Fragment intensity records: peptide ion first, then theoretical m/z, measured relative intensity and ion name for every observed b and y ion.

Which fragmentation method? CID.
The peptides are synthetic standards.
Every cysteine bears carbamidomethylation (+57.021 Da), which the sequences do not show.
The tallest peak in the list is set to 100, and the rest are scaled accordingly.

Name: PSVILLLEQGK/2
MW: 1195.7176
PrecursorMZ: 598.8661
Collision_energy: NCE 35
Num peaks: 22
185.092 8 b2
204.134 6 y2
284.160 30 b3
332.193 13 y3
397.245 38 b4
400.747 3 y7(2+)
457.289 3 y8(2+)
461.235 71 y4
506.824 3 y9(2+)
510.329 54 b5
550.340 4 y10(2+)
574.320 91 y5
623.413 51 b6
687.404 95 y6
736.497 41 b7
800.488 100 y7
865.539 22 b8
913.572 64 y8
993.598 15 b9
1012.640 32 y9
1050.619 5 b10
1099.672 11 y10

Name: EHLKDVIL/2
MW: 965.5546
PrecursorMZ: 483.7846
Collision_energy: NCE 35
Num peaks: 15
245.186 18 y2
267.109 12 b2
344.254 2 y3
350.734 2 y6(2+)
361.695 5 b6(2+)
380.193 9 b3
418.237 100 b7(2+)
419.263 49 y7(2+)
459.281 3 y4
587.376 15 y5
623.315 5 b5
700.460 26 y6
722.383 20 b6
835.467 34 b7
837.519 3 y7

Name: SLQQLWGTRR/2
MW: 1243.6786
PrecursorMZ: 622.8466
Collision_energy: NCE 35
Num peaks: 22
175.119 6 y1
201.123 13 b2
329.182 19 b3
331.220 6 y2
338.188 4 y5(2+)
394.730 11 y6(2+)
432.268 8 y3
457.241 32 b4
458.759 26 y7(2+)
489.289 25 y4
522.789 32 y8(2+)
535.791 13 b9(2+)
570.325 43 b5
579.331 26 y9(2+)
675.369 42 y5
756.404 23 b6
788.453 19 y6
813.425 8 b7
914.473 2 b8
916.511 11 y7
1044.570 6 y8
1070.574 100 b9

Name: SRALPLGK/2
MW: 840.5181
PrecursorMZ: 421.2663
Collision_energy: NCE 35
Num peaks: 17
147.113 14 y1
204.134 43 y2
244.140 7 b2
263.161 9 b5(2+)
299.700 2 y6(2+)
315.178 8 b3
317.218 5 y3
319.703 1 b6(2+)
348.214 4 b7(2+)
377.750 3 y7(2+)
414.271 34 y4
428.262 33 b4
525.314 4 b5
527.355 3 y5
598.392 13 y6
638.398 100 b6
695.420 75 b7

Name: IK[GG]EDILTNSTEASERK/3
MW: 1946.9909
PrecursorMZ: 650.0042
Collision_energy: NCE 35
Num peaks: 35
243.140 2 b3(2+)
295.666 1 y5(2+)
303.214 7 y2
356.229 5 b2
357.195 1 b5(2+)
410.712 3 y7(2+)
413.737 2 b6(2+)
432.257 2 y3
454.228 5 y8(2+)
464.261 2 b7(2+)
485.272 9 b3
511.249 5 y9(2+)
519.289 9 y4
521.282 1 b8(2+)
561.773 10 y10(2+)
564.798 4 b9(2+)
590.326 14 y5
600.299 8 b4
615.322 2 b10(2+)
618.315 8 y11(2+)
674.857 8 y12(2+)
713.383 11 b5
715.362 2 b12(2+)
719.368 12 y6
732.370 19 y13(2+)
796.892 100 y14(2+)
820.416 9 y7
826.467 12 b6
901.450 3 b15(2+)
907.448 7 y8
917.961 15 y15(2+)
927.515 5 b7
1021.491 5 y9
1041.557 2 b8
1122.539 3 y10

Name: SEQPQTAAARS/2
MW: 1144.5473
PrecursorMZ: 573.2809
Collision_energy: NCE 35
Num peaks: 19
217.082 8 b2
262.151 4 y2
333.188 8 y3
345.140 15 b3
352.688 1 y7(2+)
401.214 9 y8(2+)
404.225 19 y4
442.193 3 b4
465.244 39 y9(2+)
475.262 9 y5
520.760 58 b10(2+)
529.765 1 y10(2+)
671.299 8 b6
704.369 2 y7
742.337 8 b7
801.421 100 y8
813.374 6 b8
884.411 4 b9
929.480 6 y9

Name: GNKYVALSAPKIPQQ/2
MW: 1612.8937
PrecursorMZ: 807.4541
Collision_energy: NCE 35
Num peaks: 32
275.135 1 y2
300.167 2 b3
372.188 60 y3
391.232 8 y7(2+)
463.230 8 b4
485.272 6 y4
526.809 1 y10(2+)
562.298 15 b5
565.322 2 b11(2+)
576.343 3 y11(2+)
613.367 6 y5
621.864 3 b12(2+)
633.336 12 b6
657.874 2 y12(2+)
670.390 4 b13(2+)
710.420 74 y6
721.922 10 y13(2+)
734.420 51 b14(2+)
746.420 39 b7
781.457 37 y7
833.452 19 b8
868.489 53 y8
904.489 47 b9
981.573 20 y9
1001.541 4 b10
1052.610 31 y10
1129.636 7 b11
1151.678 13 y11
1242.720 100 b12
1314.742 7 y12
1339.773 3 b13
1467.832 6 b14

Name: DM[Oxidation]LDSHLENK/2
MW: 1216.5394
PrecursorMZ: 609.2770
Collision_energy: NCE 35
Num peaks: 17
261.156 44 y2
263.070 40 b2
376.154 12 b3
390.198 20 y3
478.246 16 y8(2+)
479.203 8 b8(2+)
491.181 16 b4
503.282 32 y4
551.763 100 y9(2+)
640.341 24 y5
715.272 20 b6
727.373 68 y6
828.356 40 b7
842.400 84 y7
955.484 80 y8
957.398 80 b8
1071.441 20 b9

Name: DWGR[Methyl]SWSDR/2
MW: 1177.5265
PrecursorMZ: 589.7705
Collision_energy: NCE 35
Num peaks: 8
175.119 3 y1
359.135 1 b3
439.217 1 y7(2+)
532.257 100 y8(2+)
563.257 1 y4
650.289 3 y5
889.395 5 b7
1004.422 11 b8

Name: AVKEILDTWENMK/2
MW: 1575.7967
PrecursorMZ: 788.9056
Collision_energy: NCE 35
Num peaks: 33
278.153 1 y2
299.208 4 b3
327.713 1 b6(2+)
385.226 2 b7(2+)
392.196 11 y3
404.687 2 y6(2+)
428.250 17 b4
462.200 4 y7(2+)
518.742 2 y8(2+)
521.239 8 y4
528.790 4 b9(2+)
541.334 21 b5
575.284 2 y9(2+)
593.311 2 b10(2+)
639.805 2 y10(2+)
650.333 1 b11(2+)
654.419 19 b6
703.853 100 y11(2+)
707.318 16 y5
715.853 7 b12(2+)
753.387 10 y12(2+)
769.445 25 b7
808.366 36 y6
870.493 6 b8
923.393 52 y7
1036.477 60 y8
1056.572 8 b9
1149.561 38 y9
1185.615 9 b10
1278.604 36 y10
1299.658 5 b11
1406.698 5 y11
1430.698 8 b12

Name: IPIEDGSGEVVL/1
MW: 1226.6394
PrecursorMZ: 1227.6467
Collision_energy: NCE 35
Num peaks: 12
453.271 4 b4
568.298 9 b5
625.319 2 b6
660.356 2 y7
712.351 4 b7
769.373 6 b8
775.383 4 y8
898.415 35 b9
904.426 3 y9
997.484 73 b10
1096.552 100 b11
1114.563 5 y11